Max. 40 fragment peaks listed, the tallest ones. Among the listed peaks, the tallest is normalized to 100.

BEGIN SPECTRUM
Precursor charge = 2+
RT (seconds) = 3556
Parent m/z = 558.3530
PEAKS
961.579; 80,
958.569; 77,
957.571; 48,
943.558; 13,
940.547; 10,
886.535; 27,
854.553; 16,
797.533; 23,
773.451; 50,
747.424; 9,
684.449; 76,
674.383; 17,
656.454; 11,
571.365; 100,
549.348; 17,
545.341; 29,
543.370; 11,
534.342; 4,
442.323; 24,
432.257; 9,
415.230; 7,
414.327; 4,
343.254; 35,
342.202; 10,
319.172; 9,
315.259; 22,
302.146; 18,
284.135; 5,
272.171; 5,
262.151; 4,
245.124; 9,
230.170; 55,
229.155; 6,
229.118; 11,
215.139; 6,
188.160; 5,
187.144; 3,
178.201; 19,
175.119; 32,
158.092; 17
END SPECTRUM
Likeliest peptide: [+229.1629]-LVEIIGSR (confident)
PTMs: a TMT 6/10/11-plex tag on the N-terminus | Precursor error: +0.1 ppm | Bond coverage: 7 of 7 | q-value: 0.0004 | Protein's organism: Mus musculus | Precursor neutral mass: 1114.691 Da | Stretches of unproven order: none
Ions assigned: 158.09 (y1-NH3) | 175.12 (y1) | 229.12 (int(VE)) | 230.17 (intact tag) | 245.12 (y2-NH3) | 262.15 (y2) | 302.15 (y3-NH3) | 315.26 (a1) | 319.17 (y3) | 342.20 (int(VEI)) | 343.25 (b1) | 414.33 (a2) | 415.23 (y4-NH3) | 432.26 (y4) | 442.32 (b2) | 543.37 (a3) | 545.34 (y5) | 549.35 (parent-H2O^2) | 571.37 (b3) | 656.45 (a4) | 674.38 (y6) | 684.45 (b4) | 773.45 (y7) | 797.53 (b5) | 854.55 (b6)

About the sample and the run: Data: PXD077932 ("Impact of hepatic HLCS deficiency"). The sample was sourced from Mus musculus. Conditions of this sample: run type: fraction series; material: liver; genotype: Hlcs floxed; time: 24 h fasted; tmt mix: eGFP-injected control and iCre-injected Hlcs liver knockout; fraction: 9. enzyme=trypsin. Acquired on Orbitrap Fusion Lumos with HCD.